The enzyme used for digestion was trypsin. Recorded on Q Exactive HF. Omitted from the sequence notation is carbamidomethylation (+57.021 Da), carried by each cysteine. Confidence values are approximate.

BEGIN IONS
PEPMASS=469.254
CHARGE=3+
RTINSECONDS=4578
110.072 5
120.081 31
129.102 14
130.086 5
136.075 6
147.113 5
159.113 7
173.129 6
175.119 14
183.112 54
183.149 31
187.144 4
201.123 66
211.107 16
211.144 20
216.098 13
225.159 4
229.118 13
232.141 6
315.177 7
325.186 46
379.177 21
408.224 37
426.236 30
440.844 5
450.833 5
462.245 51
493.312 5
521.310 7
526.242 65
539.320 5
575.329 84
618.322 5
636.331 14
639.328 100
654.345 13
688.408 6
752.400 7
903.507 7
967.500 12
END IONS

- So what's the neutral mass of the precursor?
  Neutral mass: 1404.740 Da; formula: (m/z − 1.00728) × 3.

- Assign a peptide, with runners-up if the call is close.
  EVPLNTIIFM[+15.9949]GR
Match confidence: high

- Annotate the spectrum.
  175.119 -> y1 | 232.141 -> y2 | 379.177 -> y3 | 526.242 -> y4 | 639.328 -> y5 | 967.500 -> y8 | 229.118 -> b2 | 654.345 -> b6 | 315.177 -> y3-CH4SO | 462.245 -> y4-CH4SO | 575.329 -> y5-CH4SO | 903.507 -> y8-CH4SO | 211.107 -> b2-H2O | 636.331 -> b6-H2O | 201.123 -> a2 | 183.149 -> PL-CO internal | 211.144 -> PL internal | 216.098 -> NT internal | 325.186 -> PLN internal | 426.236 -> PLNT internal | 539.320 -> PLNTI internal | 120.081 -> immonium F

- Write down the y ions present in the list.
  y1, y2, y3, y4, y5 and y8.

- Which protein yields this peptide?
  Antithrombin-III (SERPINC1, P01008), residues 446 to 457.

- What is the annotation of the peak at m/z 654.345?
  m/z 654.345, ion b6, the first 6 residues (EVPLNT), charge 1+.

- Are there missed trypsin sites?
  Missed cleavages: none.